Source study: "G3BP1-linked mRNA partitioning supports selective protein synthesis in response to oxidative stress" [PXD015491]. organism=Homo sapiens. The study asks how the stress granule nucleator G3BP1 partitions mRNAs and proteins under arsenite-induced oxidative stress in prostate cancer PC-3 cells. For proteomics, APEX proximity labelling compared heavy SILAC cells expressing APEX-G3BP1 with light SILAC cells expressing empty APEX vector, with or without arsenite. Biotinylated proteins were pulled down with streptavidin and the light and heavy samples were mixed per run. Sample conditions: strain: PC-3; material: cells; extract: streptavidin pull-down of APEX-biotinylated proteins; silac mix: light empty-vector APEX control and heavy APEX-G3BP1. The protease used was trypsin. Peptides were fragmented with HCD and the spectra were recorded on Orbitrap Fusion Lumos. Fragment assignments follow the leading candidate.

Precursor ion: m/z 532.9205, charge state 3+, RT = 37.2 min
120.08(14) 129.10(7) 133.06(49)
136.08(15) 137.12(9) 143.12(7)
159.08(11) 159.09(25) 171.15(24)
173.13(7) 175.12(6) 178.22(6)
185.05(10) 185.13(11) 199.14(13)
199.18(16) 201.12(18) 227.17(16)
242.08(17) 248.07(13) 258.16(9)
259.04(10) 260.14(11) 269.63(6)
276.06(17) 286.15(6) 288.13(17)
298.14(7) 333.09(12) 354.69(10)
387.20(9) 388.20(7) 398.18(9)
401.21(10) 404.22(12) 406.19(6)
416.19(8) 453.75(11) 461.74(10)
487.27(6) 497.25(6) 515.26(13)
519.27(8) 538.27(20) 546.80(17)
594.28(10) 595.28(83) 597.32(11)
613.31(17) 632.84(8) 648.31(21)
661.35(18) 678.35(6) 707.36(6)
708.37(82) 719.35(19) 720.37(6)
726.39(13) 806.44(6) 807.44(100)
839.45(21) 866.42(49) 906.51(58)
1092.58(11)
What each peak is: y1 +R[Label:13C(6)15N(4)] = 185.13, y3 +SE = 401.21, y4 +H = 538.27, y4++ = 269.63, y5 +G = 595.28, y5++ = 298.14, y6 +L = 708.37, y6++ = 354.69, y7 +V = 807.44, y7++ = 404.22, y8 +V = 906.51, y8++ = 453.75, y9 +W = 1092.58, y9++ = 546.80, y10++ +T = 597.32, y11++ +A = 632.84, y12++ +G = 661.35, b2 +DC[Carbamidomethyl] = 276.06, b3 +G = 333.09, a2 = 248.07, int(VV-CO) = 171.15, int(VV) = 199.14, int(WV-CO) = 258.16, int(TW-CO) = 260.14, int(WV) = 286.15, int(TW) = 288.13, int(TWV) = 387.20, int(GATW) = 416.19, W immonium = 159.09
Sequence: DC[Carbamidomethyl]GATWVVLGHSER[Label:13C(6)15N(4)]
Match confidence: secure, 99%
Runners-up: nothing close
Modified residues: carbamidomethylation on C2 and a heavy SILAC label on R14
Bond coverage: 11 of 13
Protein: Triosephosphate isomerase (TPI1, P60174)
Residues: 86-99
Stretches of unproven order: D1-C2, S12-E13